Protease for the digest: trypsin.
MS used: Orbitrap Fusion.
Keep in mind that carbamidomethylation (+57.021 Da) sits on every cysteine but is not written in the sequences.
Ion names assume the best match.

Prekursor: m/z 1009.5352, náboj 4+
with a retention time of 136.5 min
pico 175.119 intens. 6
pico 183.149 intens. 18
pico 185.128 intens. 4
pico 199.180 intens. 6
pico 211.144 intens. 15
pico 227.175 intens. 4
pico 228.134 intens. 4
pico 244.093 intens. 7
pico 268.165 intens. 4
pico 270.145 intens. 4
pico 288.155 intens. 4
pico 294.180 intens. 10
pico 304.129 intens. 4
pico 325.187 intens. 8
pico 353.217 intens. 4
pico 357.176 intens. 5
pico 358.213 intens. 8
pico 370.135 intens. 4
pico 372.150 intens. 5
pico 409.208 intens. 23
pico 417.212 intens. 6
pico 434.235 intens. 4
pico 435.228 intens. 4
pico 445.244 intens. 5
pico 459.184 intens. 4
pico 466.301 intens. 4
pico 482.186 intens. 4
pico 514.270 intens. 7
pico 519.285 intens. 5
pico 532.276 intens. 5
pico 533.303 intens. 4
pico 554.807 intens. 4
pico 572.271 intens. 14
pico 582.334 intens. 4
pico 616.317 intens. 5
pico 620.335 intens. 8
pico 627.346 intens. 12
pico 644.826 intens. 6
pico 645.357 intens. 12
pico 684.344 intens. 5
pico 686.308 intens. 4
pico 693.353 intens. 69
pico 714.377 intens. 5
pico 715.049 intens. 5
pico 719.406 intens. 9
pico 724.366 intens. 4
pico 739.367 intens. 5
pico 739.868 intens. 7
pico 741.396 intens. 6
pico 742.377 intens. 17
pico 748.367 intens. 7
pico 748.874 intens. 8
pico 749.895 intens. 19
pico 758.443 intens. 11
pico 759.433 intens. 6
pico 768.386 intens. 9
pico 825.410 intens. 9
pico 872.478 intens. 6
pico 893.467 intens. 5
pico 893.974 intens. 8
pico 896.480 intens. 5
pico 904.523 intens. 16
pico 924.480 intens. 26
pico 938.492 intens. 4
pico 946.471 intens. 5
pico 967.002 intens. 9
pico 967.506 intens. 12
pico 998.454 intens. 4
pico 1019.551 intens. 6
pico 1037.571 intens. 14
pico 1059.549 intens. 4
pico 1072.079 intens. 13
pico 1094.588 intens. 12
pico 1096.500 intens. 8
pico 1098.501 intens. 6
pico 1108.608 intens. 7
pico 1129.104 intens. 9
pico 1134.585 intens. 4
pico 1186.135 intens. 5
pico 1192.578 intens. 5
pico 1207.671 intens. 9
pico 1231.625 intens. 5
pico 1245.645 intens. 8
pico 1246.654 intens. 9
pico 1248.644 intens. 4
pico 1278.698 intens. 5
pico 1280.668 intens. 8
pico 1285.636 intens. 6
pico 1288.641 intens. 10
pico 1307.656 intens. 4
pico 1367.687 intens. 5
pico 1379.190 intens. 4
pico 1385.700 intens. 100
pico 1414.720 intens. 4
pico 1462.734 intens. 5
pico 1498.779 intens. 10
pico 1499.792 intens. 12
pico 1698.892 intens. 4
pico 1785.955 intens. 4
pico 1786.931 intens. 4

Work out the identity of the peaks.
175.119: y1 +R
434.235: y4 +AST
533.303: y5 +V
620.335: y6 +S
719.406: y7 +V
904.523: y9 +GK
1019.551: y10 +D
1134.585: y11 +D
1231.625: y12 +P
616.317: y12²⁺
1288.641: y13 +G
644.826: y13²⁺
1385.700: y14 +P
693.353: y14²⁺
1498.779: y15 +I
749.895: y15²⁺
1698.892: y17 +SI
893.467: y18²⁺ +S
967.002: y19²⁺ +F
1072.079: y21²⁺ +PI
715.049: y21³⁺
1129.104: y22²⁺ +N
1379.190: y27²⁺
1414.720: y28²⁺ +A
268.165: b3 +GLP
742.377: b7
938.492: b9 +PV
1094.588: b11 +GV
1207.671: b12 +I
1278.698: b13 +A
417.212: y4-NH3
1367.687: y14-H2O
684.344: y14-H2O²⁺
1462.734: y29-NH3²⁺
724.366: b7-H2O
714.377: a7
183.149: int LP-CO
185.128: int IA
199.180: int II-CO
211.144: int LP
227.175: int II
228.134: int LN
244.093: int DQ
270.145: int SSI-H2O
288.155: int SSI
294.180: int PPV
325.187: int LNP
353.217: int PVGV
357.176: int IAGD
358.213: int PIF
372.150: int AGDQ
409.208: int PPVD
445.244: int PIFS
466.301: int PVGVI
482.186: int PGPDD
532.276: int PIFSS
572.271: int PPVDY
645.357: int PIFSSI
893.974: y18²⁺ isotope
967.506: y19²⁺ isotope
1499.792: y15 isotope

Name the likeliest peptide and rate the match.
GLPPVDYPVGVIAGDQSLNPIFSSIIPGPDDGKVSVASTR
Estimated probability: 98%

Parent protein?
Lipase, putative (SPO0890, Q5LV12, Ruegeria pomeroyi), residues 150 to 189.